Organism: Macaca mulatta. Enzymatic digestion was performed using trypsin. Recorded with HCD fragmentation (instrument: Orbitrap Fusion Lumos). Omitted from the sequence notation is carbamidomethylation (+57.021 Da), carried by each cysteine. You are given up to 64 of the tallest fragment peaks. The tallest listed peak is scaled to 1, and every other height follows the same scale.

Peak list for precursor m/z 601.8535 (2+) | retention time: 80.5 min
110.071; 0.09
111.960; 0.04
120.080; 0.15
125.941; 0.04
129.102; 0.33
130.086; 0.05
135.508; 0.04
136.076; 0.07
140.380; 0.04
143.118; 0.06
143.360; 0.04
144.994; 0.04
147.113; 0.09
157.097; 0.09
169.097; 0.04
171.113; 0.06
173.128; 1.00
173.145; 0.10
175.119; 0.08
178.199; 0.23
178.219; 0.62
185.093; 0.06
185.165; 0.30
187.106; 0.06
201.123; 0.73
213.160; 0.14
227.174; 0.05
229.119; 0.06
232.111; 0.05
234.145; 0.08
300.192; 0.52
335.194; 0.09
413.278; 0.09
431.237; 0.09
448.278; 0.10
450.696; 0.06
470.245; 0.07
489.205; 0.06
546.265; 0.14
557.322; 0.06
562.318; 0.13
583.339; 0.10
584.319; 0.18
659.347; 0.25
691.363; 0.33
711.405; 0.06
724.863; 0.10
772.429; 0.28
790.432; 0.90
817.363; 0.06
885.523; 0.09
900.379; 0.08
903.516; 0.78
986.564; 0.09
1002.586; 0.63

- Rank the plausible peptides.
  {"SIVIVENLTSK": "confident, 99%"}

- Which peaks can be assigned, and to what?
  129.102  y1-H2O
130.086  y1-NH3
147.113  y1
173.128  a2
185.165  internal IV-CO
201.123  b2
213.160  internal IV
229.119  internal VE
234.145  y2
300.192  b3
335.194  y3
413.278  b4
448.278  y4
562.318  y5
691.363  y6
790.432  y7
903.516  y8
1002.586  y9

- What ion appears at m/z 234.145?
  The peak at m/z 234.145 is y2: the last 2 residues (SK), charge 1+.

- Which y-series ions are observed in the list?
  y1, y2, y3, y4, y5, y6, y7, y8 and y9.

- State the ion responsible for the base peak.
  The annotation at m/z 173.128 is a2, which stands for the first 2 residues (SI), charge 1+, minus CO.